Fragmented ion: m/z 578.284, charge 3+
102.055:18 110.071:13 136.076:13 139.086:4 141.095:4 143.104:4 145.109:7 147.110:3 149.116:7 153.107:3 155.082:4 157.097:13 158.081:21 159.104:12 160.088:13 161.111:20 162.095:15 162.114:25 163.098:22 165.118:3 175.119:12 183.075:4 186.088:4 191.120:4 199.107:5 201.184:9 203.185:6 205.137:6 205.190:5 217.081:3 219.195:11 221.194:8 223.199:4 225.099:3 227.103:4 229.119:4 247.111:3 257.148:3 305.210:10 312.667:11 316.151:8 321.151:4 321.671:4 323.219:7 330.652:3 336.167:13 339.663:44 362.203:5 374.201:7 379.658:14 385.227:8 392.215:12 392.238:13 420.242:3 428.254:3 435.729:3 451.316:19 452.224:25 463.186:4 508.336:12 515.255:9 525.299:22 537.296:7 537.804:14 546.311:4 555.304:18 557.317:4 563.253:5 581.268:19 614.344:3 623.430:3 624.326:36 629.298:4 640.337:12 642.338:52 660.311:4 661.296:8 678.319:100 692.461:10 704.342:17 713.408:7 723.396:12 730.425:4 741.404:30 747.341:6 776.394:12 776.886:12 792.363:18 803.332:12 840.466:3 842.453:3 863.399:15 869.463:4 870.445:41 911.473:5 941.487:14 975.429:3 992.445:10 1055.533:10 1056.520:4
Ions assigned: 452.224 [y4], 581.268 [y5 +E], 678.319 [y6 +P], 339.663 [y6 2+], 792.363 [y7 +N], 863.399 [y8 +A], 992.445 [y9 +Q(deam)], 392.238 [b1 +(itraq8)-S], 555.304 [b2 +Y], 642.338 [b3 +S], 741.404 [b4 +V], 870.445 [b5 +Q(deam)], 941.487 [b6 +A], 1055.533 [b7 +N], 776.394 [b12 2+], 321.151 [y2-NH3], 563.253 [y5-H2O], 660.311 [y6-H2O], 661.296 [y6-NH3], 975.429 [y9-NH3], 537.296 [b2-H2O], 624.326 [b3-H2O], 723.396 [b4-H2O], 614.344 [a3], 713.408 [a4], 842.453 [a5], 186.088 [internal AN], 199.107 [internal PE-CO], 227.103 [internal PE], 229.119 [internal VQ(deam)], 316.151 [internal SVQ(deam)], 102.055 [immonium E], 136.076 [immonium Y], 305.210 [tag ion]
Plausible peptides:
1) (itraq8)-SYSVQ(deam)ANPEGGRY | very high, 99%
Modified residues: an iTRAQ 8-plex tag on the N-terminus and deamidation on Q5
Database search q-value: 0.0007
From protein: Multifunctional fusion protein (rbcS, Q9TK51)
Location: 127-139
Precursor neutral mass: 1731.830 Da

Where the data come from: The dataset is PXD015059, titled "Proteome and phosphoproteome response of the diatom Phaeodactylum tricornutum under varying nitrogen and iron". The sample material stems from Phaeodactylum tricornutum. The sample: material: cells. Protease for the digest: trypsin. Run on LTQ Orbitrap Velos.